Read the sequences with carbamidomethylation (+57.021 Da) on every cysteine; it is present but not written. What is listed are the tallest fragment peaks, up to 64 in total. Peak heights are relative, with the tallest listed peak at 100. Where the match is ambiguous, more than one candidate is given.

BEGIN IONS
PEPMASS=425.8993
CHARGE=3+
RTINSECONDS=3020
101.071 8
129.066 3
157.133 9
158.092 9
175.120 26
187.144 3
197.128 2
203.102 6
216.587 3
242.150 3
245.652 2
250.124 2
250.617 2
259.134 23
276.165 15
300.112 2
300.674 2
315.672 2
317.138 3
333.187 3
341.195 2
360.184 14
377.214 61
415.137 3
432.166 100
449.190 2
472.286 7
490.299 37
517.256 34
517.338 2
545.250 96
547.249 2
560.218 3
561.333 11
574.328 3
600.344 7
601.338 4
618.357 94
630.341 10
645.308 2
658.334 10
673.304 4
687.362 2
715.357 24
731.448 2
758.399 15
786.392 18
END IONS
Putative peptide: CRDIIGALTTR - 99%
Elemental formula: C52H94N18O17S | Intensity explained: 90% | Cleavages seen: 9 of 10 | Protein: Uncharacterized protein (DPMN_037633, A0A9D4MFQ2) | Protein's organism: Dreissena polymorpha | Neutral mass: 1274.676 Da | Residues the ladder does not order: C1-R2
Ions assigned: 101.07 = int. GA-CO, 129.07 = int. GA, 158.09 = y1-NH3, 175.12 = y1, 203.10 = int. TT, 216.59 = b3++, 242.15 = int. IGA, 245.65 = y4++, 276.17 = y2, 300.11 = b2-NH3, 300.67 = y6-H2O++, 317.14 = b2, 360.18 = y3-NH3, 377.21 = y3, 415.14 = b3-NH3, 432.17 = b3, 472.29 = y4-H2O, 490.30 = y4, 517.26 = a4, 545.25 = b4, 561.33 = y5, 600.34 = y6-H2O, 618.36 = y6, 630.34 = a5, 658.33 = b5, 687.36 = a6, 715.36 = b6, 731.45 = y7, 758.40 = a7, 786.39 = b7

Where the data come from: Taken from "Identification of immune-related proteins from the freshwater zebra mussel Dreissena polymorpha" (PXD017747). Sample source (organism): Dreissena polymorpha. The enzyme used for digestion was trypsin. Source instrument: Q Exactive HF.